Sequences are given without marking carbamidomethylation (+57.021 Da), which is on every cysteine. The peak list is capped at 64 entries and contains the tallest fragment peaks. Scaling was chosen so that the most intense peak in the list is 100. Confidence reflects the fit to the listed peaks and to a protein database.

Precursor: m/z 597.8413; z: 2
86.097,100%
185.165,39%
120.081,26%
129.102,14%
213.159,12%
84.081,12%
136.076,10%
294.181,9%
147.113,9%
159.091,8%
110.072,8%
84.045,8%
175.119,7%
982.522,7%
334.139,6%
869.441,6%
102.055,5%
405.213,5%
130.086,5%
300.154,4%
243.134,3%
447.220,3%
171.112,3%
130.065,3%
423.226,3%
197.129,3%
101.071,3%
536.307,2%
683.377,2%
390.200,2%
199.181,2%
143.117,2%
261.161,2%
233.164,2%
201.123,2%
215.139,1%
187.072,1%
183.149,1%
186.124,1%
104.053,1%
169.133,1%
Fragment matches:
  84.045 imm. E-H2O
  84.081 imm. K-NH3
  86.097 imm. L/I
  102.055 imm. E
  120.081 imm. F
  129.102 y1-H2O
  130.086 y1-NH3
  143.117 internal LG-CO
  147.113 y1
  171.112 internal LG
  185.165 a2
  187.072 internal GE
  213.159 b2
  215.139 internal LE-CO
  233.164 internal FL-CO
  243.134 internal LE
  261.161 internal FL
  294.181 y2
  300.154 internal LGE
  334.139 internal GEF
  390.200 internal EFL
  405.213 y3-H2O
  423.226 y3
  447.220 internal LGEF
  536.307 y4
  683.377 y5
  869.441 y7
  982.522 y8
Peptide matches:
- IVLGEFLEFK 99%
Modifications: none
Calculated mass: 1193.6696 Da
Explained intensity: 85%
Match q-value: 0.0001
Observed mass: 1193.668 Da

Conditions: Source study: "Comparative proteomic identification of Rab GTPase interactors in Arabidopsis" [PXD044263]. Origin (species): Arabidopsis thaliana. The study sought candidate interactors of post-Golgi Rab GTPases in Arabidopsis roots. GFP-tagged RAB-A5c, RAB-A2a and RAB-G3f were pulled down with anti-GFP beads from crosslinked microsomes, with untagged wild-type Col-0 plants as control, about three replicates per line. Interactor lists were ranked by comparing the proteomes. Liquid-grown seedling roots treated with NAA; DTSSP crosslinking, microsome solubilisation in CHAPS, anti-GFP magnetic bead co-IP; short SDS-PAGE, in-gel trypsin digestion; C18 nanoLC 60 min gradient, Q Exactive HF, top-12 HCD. Sample details: strain: Col-0; material: roots; treatment: naphthyl acetic acid; dose: 5 µM; time: 3 days after treatment (17 days growth); medium: 0.3x Murashige and Skoog, 1% sucrose, liquid; extract: anti-GFP co-immunoprecipitation of crosslinked microsomes. Cleaved with trypsin.